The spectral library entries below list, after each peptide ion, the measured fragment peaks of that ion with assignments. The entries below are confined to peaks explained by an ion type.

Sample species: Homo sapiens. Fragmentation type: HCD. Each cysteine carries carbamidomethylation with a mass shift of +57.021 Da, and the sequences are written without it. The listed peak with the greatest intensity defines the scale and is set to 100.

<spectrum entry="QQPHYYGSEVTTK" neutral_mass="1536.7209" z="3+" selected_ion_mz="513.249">
<productMz>1047.503 884.438 857.360 800.341 721.374 703.366 664.353 641.311 637.278 636.290 593.286 592.784 577.321 559.312 536.729 473.227 448.278 430.267 398.183 349.209 318.649 301.130 273.135 248.161 240.098 239.114 237.117 235.119 230.151 217.082 207.125 147.113 136.076 130.087 129.103 110.072</productMz>
<i>16 22 6 5 36 6 11 5 16 9 7 7 9 6 7 51 22 5 10 35 11 7 5 22 25 33 11 64 8 5 17 18 100 13 19 21</i>
<label>"y(9)" "y(8)" "b(7)-NH3" "b(6)-NH3" "y(7)" "y(7)-H2O" "y(6)" "y(11)++" "b(5)-NH3" "b(5)-H2O" "y(10)++ isotope" "y(10)++" "y(5)" "y(5)-H2O" "b(9)-H2O++" "b(4)-H2O" "y(4)" "y(4)-H2O" "internal PHY" "y(3)" "b(5)-H2O++" "internal HY" "internal HY-CO" "y(2)" "b(2)-NH3" "b(2)-H2O" "b(4)-H2O++" "internal PH" "y(2)-H2O" "internal SE" "internal PH-CO" "y(1)" "immonium Y" "y(1)-NH3" "y(1)-H2O" "immonium H"</label>
</spectrum>
Confidence: very strong

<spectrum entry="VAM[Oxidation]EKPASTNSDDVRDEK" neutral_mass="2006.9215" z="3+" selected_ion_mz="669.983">
<productMz>1433.641 1178.517 1077.476 963.435 954.932 919.411 887.418 876.399 866.888 845.898 836.895 781.373 761.376 717.326 708.318 663.978 648.647 646.347 636.955 613.276 589.766 539.241 530.726 482.221 447.189 405.182 348.123 323.681 318.147 277.085 276.154 258.144 171.112 147.112 143.117 130.085 129.102</productMz>
<i>7 8 28 35 38 50 15 25 48 27 13 27 15 100 10 15 66 19 70 36 6 7 6 16 12 9 8 16 16 12 48 28 40 13 30 7 36</i>
<label>"y(13)" "y(10)" "y(9)" "y(8)" "y(17)++" "y(16)++" "y(16)-CH4SO++" "y(7)" "b(16)++" "y(15)++" "y(15)-H2O++" "y(14)++" "y(6)" "y(13)++" "y(13)-H2O++" "prec-H2O+++" "prec-CH4SO+++" "y(5)" "y(17)+++" "y(16)+++" "y(10)++" "y(9)++" "y(9)-NH3++" "y(8)++" "b(4)" "internal M[Oxidation]EK" "internal AM[Oxidation]E" "y(5)++" "b(3)" "internal M[Oxidation]E" "y(2)" "y(2)-H2O" "b(2)" "y(1)" "a(2)" "y(1)-NH3" "y(1)-H2O"</label>
</spectrum>
Confidence: very strong

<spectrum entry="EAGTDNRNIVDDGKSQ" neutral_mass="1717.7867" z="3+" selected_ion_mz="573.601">
<productMz>953.441 861.424 858.370 840.358 795.379 759.858 748.346 731.346 726.312 680.825 649.277 623.310 534.251 500.217 486.229 477.226 420.677 419.223 416.178 362.204 341.144 234.108 201.087 186.123 183.076 173.092 147.076 102.055</productMz>
<i>49 7 8 68 14 66 38 14 8 19 100 15 28 5 7 14 10 19 13 7 10 12 15 21 20 46 8 19</i>
<label>"b(9)-H2O" "y(8)" "b(8)" "b(8)-H2O" "y(15)++" "y(14)++" "y(7)" "y(13)++" "b(7)-H2O" "y(12)++" "y(6)" "y(11)++" "y(5)" "internal DNRN" "b(9)++" "b(9)-H2O++" "b(8)-H2O++" "y(4)" "internal DDGK" "y(3)" "b(4)-H2O" "y(2)" "b(2)" "internal GK" "b(2)-H2O" "a(2)" "y(1)" "a(1)"</label>
</spectrum>
Confidence: very strong

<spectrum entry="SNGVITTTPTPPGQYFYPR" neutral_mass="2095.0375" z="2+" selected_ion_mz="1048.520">
<productMz>1738.875 1625.786 1524.754 1423.698 1322.653 1305.626 1225.614 1124.558 562.782 471.256 358.171 330.176 272.173 259.102 215.139 197.128 175.119</productMz>
<i>11 27 19 23 100 6 12 36 12 6 19 6 12 16 7 11 20</i>
<label>"y(15)" "y(14)" "y(13)" "y(12)" "y(11)" "y(11)-NH3" "y(10)" "y(9)" "y(9)++" "b(5)" "b(4)" "a(4)" "y(2)" "b(3)" "internal IT" "internal IT-H2O" "y(1)"</label>
</spectrum>
Confidence: very strong